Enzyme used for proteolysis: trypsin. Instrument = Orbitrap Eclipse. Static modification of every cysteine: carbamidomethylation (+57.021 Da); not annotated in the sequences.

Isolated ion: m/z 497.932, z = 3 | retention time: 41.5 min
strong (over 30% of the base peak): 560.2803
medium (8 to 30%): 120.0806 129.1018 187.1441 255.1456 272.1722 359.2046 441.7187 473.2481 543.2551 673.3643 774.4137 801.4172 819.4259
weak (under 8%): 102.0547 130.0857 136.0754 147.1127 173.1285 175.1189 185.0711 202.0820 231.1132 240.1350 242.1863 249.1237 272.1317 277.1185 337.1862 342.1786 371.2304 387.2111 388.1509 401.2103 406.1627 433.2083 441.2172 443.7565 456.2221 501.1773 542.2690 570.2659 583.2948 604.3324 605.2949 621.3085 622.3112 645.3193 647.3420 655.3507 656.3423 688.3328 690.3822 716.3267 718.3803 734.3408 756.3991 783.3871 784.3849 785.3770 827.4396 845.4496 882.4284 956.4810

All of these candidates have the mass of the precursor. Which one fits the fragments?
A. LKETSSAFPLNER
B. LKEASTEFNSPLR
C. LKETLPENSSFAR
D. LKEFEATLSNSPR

D, which is LKEFEATLSNSPR. The b and y ions that match come to 3 for A, 3 for B, 3 for C and 14 for D.

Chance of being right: 0.98
What each peak is:
  102.0547 Imm-E
  120.0806 Imm-F
  175.1189 y(1)+
  202.0820 internal SN
  242.1863 b(2)+
  249.1237 internal EF-CO
  255.1456 y(2)-NH3+
  272.1317 y(5)-NH3++
  272.1722 y(2)+
  277.1185 internal EF
  337.1862 y(6)++
  342.1786 y(3)-NH3+
  359.2046 y(3)+
  371.2304 b(3)+
  388.1509 internal EFE-H2O
  401.2103 b(7)-H2O++
  406.1627 internal EFE
  456.2221 y(4)-NH3+
  473.2481 y(4)+
  542.2690 y(5)-H2O+
  543.2551 y(5)-NH3+
  560.2803 y(5)+
  647.3420 b(5)+
  655.3507 y(6)-H2O+
  656.3423 y(6)-NH3+
  673.3643 y(6)+
  690.3822 a(6)+
  718.3803 b(6)+
  756.3991 y(7)-H2O+
  774.4137 y(7)+
  801.4172 b(7)-H2O+
  819.4259 b(7)+
  827.4396 y(8)-H2O+
  845.4496 y(8)+
  956.4810 y(9)-H2O+